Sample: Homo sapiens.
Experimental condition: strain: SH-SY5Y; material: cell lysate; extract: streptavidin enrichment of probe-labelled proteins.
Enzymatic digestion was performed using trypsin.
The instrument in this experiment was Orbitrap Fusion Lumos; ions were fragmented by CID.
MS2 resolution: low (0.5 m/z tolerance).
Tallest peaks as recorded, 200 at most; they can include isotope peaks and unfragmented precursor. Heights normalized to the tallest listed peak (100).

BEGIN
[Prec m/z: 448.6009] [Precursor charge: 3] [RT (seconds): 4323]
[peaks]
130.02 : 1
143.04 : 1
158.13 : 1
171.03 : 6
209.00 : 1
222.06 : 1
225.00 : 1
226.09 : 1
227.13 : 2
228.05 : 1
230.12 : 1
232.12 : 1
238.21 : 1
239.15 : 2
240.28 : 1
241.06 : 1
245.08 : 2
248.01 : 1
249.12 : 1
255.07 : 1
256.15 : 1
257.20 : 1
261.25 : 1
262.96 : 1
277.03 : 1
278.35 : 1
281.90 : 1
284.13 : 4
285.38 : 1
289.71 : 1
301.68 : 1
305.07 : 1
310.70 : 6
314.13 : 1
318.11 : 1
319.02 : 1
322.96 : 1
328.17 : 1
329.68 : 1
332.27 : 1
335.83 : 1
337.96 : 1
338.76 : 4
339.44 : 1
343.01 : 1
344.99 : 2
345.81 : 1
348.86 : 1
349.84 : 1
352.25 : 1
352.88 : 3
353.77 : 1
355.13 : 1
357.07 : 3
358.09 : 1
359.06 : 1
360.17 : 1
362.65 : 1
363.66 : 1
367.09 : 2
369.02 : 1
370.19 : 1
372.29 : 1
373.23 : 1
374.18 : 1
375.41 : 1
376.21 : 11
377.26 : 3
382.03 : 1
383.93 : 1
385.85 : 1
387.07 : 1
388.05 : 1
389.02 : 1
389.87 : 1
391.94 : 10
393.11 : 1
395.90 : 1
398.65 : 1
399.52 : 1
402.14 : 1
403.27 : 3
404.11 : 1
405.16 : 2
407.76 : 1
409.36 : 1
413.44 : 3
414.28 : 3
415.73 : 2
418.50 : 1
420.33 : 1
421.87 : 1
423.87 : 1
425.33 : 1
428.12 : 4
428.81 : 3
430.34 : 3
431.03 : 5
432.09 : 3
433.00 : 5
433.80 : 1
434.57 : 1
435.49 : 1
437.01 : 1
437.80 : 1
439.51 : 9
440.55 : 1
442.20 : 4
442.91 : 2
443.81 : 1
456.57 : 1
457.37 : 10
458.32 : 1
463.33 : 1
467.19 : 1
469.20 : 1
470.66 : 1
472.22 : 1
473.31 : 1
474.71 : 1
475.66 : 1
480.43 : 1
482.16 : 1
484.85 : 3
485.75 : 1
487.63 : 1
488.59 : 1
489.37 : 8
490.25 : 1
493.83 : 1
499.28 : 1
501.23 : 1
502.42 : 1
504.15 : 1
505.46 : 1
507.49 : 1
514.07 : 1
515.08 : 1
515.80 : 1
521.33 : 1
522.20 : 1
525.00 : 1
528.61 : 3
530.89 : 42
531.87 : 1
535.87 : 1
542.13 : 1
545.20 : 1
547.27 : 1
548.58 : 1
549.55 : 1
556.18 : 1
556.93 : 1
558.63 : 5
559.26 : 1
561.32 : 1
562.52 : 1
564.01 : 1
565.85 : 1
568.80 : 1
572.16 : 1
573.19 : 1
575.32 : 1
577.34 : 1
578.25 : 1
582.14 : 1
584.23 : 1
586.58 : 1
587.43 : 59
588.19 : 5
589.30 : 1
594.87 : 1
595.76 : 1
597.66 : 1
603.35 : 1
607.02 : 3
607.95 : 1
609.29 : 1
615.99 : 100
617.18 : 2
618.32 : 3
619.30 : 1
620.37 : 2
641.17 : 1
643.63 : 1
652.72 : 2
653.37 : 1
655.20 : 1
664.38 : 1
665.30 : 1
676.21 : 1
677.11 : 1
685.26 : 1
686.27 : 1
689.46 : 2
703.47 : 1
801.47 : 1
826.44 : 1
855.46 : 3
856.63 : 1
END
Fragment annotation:
  376.21 y_1 +K[+229.1629]
  489.37 y_2 +I
  618.32 y_3 +E
  457.37 y_6^2 +SHA
  530.89 y_7^2 +F
  587.43 y_8^2 +L
  391.94 y_8^3
  615.99 y_9^2 +G
  171.03 b_2 +IG
  284.13 b_3 +L
  855.46 b_8
  428.12 b_8^2
  484.85 b_9^2 +I
  377.26 y_1+i
  490.25 y_2+i
  619.30 y_3+i
  856.63 b_8+i
Candidates, best first:
1) IGLFSHAEIK[+229.1629] | 99%
Modifications: a TMT 6/10/11-plex tag on K10; Theoretical neutral mass: 1342.7812 Da; Error: -0.2 ppm; Explained intensity: 58%; Taxon: Homo sapiens; Measured neutral mass: 1342.781 Da